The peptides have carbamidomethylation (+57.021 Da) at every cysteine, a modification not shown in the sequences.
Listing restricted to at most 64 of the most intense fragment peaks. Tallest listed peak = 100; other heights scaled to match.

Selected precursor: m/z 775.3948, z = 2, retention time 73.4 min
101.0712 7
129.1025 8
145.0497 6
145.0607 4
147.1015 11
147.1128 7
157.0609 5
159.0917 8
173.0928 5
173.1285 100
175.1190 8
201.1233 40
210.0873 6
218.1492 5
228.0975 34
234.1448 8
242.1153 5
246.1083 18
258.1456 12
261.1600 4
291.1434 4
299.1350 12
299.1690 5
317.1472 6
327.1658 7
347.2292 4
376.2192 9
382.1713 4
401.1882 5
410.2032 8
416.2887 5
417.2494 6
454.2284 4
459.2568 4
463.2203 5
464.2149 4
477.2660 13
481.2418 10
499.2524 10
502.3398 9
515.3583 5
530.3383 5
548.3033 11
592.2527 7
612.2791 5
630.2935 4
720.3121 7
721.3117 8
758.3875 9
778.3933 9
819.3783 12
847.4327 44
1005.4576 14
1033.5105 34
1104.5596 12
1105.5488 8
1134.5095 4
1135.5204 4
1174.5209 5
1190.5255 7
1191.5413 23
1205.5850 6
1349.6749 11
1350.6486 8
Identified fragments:
173.13  a2
847.43  y9
201.12  b2
228.10  internal GST-H2O
1033.51  y10
246.11  internal GST
477.27  y5
258.15  b3
1104.56  y11
548.30  y6
499.25  b6-H2O
376.22  y4
758.39  y8-H2O
159.09  W immonium
129.10  y1-H2O
327.17  b4-H2O
147.11  y1
317.15  internal GSTA
1205.59  y12
173.09  internal TA
401.19  internal PMAT
218.15  y2
459.26  y5-H2O
145.06  internal GS
Possible identities:
1. TVGSTAWAPMATGTAK (0.90)
Formula: C67H108N18O22S | Theoretical neutral mass: 1548.7606 Da | Mass error: +9.3 ppm | Share of listed intensity explained: 59% | Measured neutral mass: 1548.775 Da | Stretches of unproven order: T1-V2, A8-M10, G13-T14

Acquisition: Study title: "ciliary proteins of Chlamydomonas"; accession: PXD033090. Taxon: Chlamydomonas reinhardtii. Experimental condition: strain: 21gr (CC-1690, mt+); genotype: wild type; material: cilia. Enzyme used for proteolysis: trypsin. Spectra were recorded on Q Exactive HF using HCD fragmentation.